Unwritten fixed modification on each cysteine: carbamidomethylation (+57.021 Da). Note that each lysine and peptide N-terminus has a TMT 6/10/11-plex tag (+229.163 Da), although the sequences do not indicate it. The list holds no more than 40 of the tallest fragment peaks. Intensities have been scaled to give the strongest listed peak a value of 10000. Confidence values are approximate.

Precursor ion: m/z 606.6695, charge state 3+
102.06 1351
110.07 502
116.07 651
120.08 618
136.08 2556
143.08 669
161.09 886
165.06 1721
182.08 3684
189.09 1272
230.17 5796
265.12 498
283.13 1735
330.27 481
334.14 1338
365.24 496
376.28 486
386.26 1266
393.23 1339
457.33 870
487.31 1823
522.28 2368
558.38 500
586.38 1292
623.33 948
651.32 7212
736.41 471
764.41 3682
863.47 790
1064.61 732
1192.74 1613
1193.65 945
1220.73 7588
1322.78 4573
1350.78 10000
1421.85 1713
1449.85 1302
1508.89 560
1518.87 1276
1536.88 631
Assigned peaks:
  102.06 Imm-E
  136.08 Imm-Y
  161.09 int ST-CO
  182.08 y1
  189.09 int ST
  230.17 whole tag
  265.12 y2-H2O
  283.13 y2
  365.24 a1
  393.23 b1
  457.33 int VK
  487.31 int KE
  522.28 b2
  586.38 int VKE
  623.33 a3
  651.32 b3
  736.41 a4
  764.41 b4
  863.47 b5
  1192.74 a6
  1220.73 b6
Peptide: YEEIVKEVSTY [near certain]
Mods: only the fixed ones
Monoisotopic mass: 1816.9864 Da
Mass error: +0.1 ppm
Explained intensity: 62%
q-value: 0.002
Order taken from the database: E7-S9

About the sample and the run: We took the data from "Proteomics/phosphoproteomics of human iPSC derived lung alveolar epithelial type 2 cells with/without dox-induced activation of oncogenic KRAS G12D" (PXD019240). Sampled organism(s): Homo sapiens. Conditions of this sample: strain: iPSC line with NKX2-1 GFP and SFTPC tdTomato reporters; material: iPSC-derived alveolar epithelial type 2 cells; genotype: doxycycline-inducible KRAS G12D in AAVS1; extract: whole proteome; tmt mix: doxycycline vs vehicle. Protein digestion was performed with trypsin. Which instrument? Q Exactive HF-X. Note that fragments of known charge are reported as if singly charged.